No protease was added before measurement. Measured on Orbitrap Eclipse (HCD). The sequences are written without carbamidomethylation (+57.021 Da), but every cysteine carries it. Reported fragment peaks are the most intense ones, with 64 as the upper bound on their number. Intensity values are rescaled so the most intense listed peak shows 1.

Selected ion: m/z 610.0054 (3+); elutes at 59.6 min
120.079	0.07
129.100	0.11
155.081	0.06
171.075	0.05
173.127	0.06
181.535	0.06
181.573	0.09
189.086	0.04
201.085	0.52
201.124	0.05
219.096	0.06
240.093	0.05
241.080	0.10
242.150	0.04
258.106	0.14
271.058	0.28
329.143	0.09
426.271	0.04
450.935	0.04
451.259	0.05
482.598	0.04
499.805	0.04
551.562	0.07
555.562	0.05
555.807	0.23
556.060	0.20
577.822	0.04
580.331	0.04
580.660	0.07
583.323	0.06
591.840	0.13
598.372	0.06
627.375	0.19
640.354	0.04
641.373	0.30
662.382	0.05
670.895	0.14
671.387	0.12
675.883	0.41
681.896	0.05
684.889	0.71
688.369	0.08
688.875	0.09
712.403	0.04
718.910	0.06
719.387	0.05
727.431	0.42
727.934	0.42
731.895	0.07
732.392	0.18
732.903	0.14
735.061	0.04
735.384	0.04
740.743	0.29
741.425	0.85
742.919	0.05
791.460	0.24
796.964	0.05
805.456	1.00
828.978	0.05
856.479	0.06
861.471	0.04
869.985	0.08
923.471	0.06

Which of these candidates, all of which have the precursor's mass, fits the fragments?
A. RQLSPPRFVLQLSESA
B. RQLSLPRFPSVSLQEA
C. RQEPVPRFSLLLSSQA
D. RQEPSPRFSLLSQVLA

B
In terms of matched b and y ions, the counts are 1 for A, 10 for B, 3 for C and 1 for D.

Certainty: confident
Ions assigned: 219.096 = y2; 598.372 = b5; 426.271 = b7^2+; 499.805 = b8^2+; 591.840 = b10^2+; 641.373 = b11^2+; 684.889 = b12^2+; 741.425 = b13^2+; 805.456 = b14^2+; 869.985 = b15^2+; 201.085 = y2-18; 329.143 = y3-18; 583.323 = b10-17^2+; 675.883 = b12-18^2+; 796.964 = b14-17^2+; 861.471 = b15-17^2+; 173.127 = internal-LS-28; 201.124 = internal-LS; 242.150 = internal-QL; 258.106 = internal-QE; 120.079 = immonium F